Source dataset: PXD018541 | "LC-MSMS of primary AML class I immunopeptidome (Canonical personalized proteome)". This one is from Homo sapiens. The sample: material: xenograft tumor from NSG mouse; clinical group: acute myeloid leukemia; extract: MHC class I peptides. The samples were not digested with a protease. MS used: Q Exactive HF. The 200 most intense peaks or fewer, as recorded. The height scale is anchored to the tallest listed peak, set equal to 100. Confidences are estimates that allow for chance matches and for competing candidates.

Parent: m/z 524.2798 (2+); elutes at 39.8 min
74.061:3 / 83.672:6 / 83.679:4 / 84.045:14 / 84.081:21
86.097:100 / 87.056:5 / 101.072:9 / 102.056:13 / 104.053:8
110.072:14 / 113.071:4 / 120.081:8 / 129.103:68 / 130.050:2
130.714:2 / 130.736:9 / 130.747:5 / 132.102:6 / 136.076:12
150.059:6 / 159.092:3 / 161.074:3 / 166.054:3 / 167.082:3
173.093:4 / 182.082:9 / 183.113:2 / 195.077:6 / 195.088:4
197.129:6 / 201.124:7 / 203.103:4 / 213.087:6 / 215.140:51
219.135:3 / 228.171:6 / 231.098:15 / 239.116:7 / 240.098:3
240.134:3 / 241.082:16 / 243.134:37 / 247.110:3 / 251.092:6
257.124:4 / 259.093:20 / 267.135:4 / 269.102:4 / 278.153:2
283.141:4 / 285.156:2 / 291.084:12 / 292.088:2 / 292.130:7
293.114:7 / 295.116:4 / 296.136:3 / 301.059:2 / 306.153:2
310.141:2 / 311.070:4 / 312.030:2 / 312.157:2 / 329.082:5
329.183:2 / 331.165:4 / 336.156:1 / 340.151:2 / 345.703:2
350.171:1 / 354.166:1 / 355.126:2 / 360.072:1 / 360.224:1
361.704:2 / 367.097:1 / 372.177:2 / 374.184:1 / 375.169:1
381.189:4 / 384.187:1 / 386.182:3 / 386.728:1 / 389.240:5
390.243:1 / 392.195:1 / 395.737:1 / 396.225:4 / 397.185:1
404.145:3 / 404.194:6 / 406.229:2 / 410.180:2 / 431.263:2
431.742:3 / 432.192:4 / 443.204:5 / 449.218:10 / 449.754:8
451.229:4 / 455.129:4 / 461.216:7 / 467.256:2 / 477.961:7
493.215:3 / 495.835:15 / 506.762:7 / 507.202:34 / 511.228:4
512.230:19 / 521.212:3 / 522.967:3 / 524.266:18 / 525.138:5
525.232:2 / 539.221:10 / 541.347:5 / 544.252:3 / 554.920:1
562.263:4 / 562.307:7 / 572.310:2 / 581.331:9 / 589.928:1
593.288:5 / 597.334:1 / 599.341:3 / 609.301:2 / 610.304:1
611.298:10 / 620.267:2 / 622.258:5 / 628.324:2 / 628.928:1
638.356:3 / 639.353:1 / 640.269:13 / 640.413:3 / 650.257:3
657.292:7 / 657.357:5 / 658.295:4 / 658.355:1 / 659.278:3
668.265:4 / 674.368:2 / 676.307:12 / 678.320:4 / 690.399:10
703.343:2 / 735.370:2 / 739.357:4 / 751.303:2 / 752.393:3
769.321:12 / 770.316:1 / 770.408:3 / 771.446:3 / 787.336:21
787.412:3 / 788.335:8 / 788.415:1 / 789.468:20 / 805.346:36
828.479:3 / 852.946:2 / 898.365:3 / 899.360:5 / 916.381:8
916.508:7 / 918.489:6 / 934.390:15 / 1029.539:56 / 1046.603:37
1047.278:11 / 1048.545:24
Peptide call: EEVKIGNKM
How sure: 0.99
Mods: none
Explained intensity: 24%
Bond coverage: 7 of 8
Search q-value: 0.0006
Protein: Septin-11 (SEPTIN11, Q9NVA2)
Species: Homo sapiens
Precursor neutral mass: 1046.545 Da
Assigned peaks:
Imm-E-18: 84.045
Imm-K-17: 84.081
Imm-L/I: 86.097
Imm-N: 87.056
a1: 102.056
Imm-M: 104.053
y1: 150.059
a2: 231.098
b2-18: 241.082
b2: 259.093
y2: 278.153
IGN internal: 285.156
b3-18: 340.151
y6^2: 345.703
y3-18: 374.184
y3-17: 375.169
y7-17^2: 386.728
y3: 392.195
y4-17: 432.192
y4: 449.218
b8^2: 449.754
y5: 562.307
b5-18: 581.331
b5: 599.341
b6-18: 638.356
y6: 690.399
b7-18: 752.393
b7: 770.408
y7: 789.468
Apparently also in the isolation window: IEENTGHTF, charge 2, m/z 524.24; its peaks: b2 243.134, y2 267.135, b3 372.177, y3 404.194, y4 461.216, y5 562.263, y6 676.307, y7 805.346, y8 934.390